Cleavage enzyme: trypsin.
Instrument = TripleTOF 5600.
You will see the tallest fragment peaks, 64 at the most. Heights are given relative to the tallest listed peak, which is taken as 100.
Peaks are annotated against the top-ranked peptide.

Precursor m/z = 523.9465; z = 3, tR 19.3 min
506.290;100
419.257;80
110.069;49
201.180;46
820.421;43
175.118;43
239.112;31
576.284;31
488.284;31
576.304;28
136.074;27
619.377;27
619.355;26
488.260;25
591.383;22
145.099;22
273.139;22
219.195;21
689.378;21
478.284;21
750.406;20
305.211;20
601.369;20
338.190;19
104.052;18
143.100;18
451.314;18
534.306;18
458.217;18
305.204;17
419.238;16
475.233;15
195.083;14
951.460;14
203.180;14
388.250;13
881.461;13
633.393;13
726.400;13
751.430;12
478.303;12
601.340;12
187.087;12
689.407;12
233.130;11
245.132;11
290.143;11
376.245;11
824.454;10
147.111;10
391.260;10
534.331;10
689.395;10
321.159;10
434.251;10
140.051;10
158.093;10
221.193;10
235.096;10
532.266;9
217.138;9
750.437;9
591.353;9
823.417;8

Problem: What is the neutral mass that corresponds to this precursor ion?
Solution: Multiplying (m/z − 1.00728) by 3 gives a neutral mass of 1568.818 Da.

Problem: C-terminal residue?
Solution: Arginine, i.e. R.

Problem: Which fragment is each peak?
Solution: 175.118 [y1] | 475.233 [y3] | 576.284 [y4] | 689.378 [y5] | 820.421 [y6] | 951.460 [y7] | 419.257 [b1] | 506.290 [b2] | 619.377 [b3] | 750.406 [b4] | 881.461 [b5] | 158.093 [y1-NH3] | 321.159 [y2-NH3] | 458.217 [y3-NH3] | 488.284 [b2-H2O] | 601.369 [b3-H2O] | 391.260 [a1] | 478.284 [a2] | 591.383 [a3] | 217.138 [int. LM-CO] | 245.132 [int. LM] | 104.052 [imm(M)] | 110.069 [imm(H)] | 136.074 [imm(Y)]

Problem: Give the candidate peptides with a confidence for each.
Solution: (+304.21)-NSLMMITHYR 99%

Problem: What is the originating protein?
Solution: ABC transporter domain-containing protein (Ahy_B03g064546, A0A444ZZT3), residues 340 to 349 (not unique: other genes encoding it, 2).

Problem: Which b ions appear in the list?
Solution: b1, b2, b3, b4 and b5.

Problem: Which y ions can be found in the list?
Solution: y1, y3, y4, y5, y6 and y7.